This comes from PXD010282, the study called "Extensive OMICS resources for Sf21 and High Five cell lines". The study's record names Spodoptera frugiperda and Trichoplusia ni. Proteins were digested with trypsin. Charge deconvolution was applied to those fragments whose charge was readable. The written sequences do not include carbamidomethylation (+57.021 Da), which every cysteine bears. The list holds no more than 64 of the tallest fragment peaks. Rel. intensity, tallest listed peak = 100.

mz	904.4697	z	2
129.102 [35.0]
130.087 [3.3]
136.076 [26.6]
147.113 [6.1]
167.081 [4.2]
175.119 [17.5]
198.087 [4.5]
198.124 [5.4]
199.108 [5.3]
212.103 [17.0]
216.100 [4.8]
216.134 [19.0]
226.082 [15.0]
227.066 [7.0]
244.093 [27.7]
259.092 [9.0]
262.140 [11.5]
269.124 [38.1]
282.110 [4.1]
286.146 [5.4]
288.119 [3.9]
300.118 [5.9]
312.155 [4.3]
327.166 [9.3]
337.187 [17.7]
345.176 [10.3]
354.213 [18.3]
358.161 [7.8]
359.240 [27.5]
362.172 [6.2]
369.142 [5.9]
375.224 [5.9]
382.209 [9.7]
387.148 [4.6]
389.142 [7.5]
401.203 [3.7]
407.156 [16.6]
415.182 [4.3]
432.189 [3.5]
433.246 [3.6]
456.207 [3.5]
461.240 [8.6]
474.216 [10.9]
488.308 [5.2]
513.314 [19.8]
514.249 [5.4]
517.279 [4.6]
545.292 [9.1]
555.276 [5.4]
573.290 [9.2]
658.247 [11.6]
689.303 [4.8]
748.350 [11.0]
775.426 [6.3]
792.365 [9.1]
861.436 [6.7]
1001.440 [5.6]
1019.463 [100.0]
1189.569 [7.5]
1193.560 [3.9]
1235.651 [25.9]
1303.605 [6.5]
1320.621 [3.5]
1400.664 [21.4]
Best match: SKEEVPTYVSAEIIDK
Estimated confidence: high
Other candidates: n/a
Theoretical neutral mass: 1806.9251 Da; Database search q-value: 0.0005; Protein's organism: Spodoptera frugiperda
Peak assignments: 147.113: y1 +K, 262.140: y2 +D, 375.224: y3 +I, 488.308: y4 +I, 775.426: y7 +SAE, 1235.651: y11, 216.134: b2 +SK, 345.176: b3 +E, 474.216: b4 +E, 573.290: b5 +V, 1320.621: b12, 129.102: y1-H2O, 130.087: y1-NH3, 198.124: b2-H2O, 199.108: b2-NH3, 327.166: b3-H2O, 456.207: b4-H2O, 555.276: b5-H2O, 1303.605: b12-NH3, 545.292: a5, 288.119: int. SAE, 358.161: int. EEV, 362.172: int. PTY, 401.203: int. SAEI, 461.240: int. VPTY, 136.076: immonium Y